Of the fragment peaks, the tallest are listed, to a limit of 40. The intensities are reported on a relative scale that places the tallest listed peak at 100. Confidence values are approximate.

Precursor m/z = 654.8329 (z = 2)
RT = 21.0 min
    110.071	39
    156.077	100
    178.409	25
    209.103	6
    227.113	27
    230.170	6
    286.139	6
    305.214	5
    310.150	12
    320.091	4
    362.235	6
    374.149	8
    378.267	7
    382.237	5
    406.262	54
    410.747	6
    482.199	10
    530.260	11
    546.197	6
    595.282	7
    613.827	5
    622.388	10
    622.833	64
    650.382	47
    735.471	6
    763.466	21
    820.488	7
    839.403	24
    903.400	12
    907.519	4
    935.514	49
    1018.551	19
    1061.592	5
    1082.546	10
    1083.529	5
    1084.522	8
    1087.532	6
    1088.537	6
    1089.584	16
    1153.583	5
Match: [TMTpro]-TPFLGDM[Oxidation]AH (high, 99%)
Elemental formula: C52[13C]7H90N12[15N]2O17S | Calculated monoisotopic mass: 1307.6505 Da | Mass error: +0.6 ppm | Bond coverage: 7 of 8 | Protein: 5'-nucleotidase domain-containing protein 2 (NT5DC2, Q9H857) | Residues: 510-518 | Species: Homo sapiens | Neutral mass: 1307.651 Da | Peptide ends: one end was not made by the enzyme | Stretches of unproven order: P2-F3
Interpreted peaks:
m/z 156.077: y(1)
m/z 227.113: y(2)
m/z 374.149: y(3)
m/z 546.197: y(5)
m/z 903.400: y(8)
m/z 406.262: b(1)
m/z 650.382: b(3)
m/z 763.466: b(4)
m/z 820.488: b(5)
m/z 935.514: b(6)
m/z 1082.546: b(7)
m/z 1153.583: b(8)
m/z 209.103: y(2)-H2O
m/z 310.150: y(3)-CH4SO
m/z 482.199: y(5)-CH4SO
m/z 595.282: y(6)-CH4SO
m/z 839.403: y(8)-CH4SO
m/z 1018.551: b(7)-CH4SO
m/z 1089.584: b(8)-CH4SO
m/z 378.267: a(1)
m/z 622.388: a(3)
m/z 735.471: a(4)
m/z 907.519: a(6)
m/z 622.833: prec-CH4SO^2+
m/z 286.139: int(LGD)
m/z 320.091: int(GDM[Oxidation])
m/z 530.260: int(PFLGD)
m/z 110.071: imm(H)
m/z 305.214: tag ion

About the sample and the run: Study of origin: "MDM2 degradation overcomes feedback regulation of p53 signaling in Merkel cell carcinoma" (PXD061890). The sample derives from Homo sapiens. Peptides were produced with trypsin as the protease. Mass spectrometer Orbitrap Fusion Lumos, fragmentation HCD.